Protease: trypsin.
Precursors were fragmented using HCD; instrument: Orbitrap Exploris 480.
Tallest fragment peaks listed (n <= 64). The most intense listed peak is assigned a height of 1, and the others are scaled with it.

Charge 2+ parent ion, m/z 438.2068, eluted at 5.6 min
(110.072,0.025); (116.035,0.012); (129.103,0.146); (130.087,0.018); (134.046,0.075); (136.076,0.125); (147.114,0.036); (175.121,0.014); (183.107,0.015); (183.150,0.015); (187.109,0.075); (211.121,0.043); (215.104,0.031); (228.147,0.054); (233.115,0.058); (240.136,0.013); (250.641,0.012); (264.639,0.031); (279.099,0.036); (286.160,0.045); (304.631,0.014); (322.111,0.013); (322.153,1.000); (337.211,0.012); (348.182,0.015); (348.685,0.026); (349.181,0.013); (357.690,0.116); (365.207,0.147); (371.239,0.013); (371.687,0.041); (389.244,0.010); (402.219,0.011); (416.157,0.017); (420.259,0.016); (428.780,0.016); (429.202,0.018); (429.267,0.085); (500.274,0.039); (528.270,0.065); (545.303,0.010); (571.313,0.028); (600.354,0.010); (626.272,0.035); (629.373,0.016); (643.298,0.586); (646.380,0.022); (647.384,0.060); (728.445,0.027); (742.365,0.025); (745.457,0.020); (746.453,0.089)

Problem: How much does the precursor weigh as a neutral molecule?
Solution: The expression (m/z − 1.00728) × 2 evaluates to 874.399 Da.

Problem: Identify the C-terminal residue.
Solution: Aspartate, D.

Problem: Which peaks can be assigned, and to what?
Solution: [(134.046, "y1"), (233.115, "y2"), (228.147, "b2"), (365.207, "b3"), (528.270, "b4"), (264.639, "b4++"), (643.298, "b5"), (322.153, "b5++"), (742.365, "b6"), (371.687, "b6++"), (116.035, "y1-H2O"), (215.104, "y2-H2O"), (211.121, "b2-NH3"), (348.182, "b3-NH3"), (626.272, "b5-NH3"), (337.211, "a3"), (500.274, "a4"), (429.202, "prec-H2O++"), (279.099, "internal YD"), (416.157, "internal HYD"), (110.072, "H immonium"), (136.076, "Y immonium")]

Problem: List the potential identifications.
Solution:
#1 ARHYDVD, confident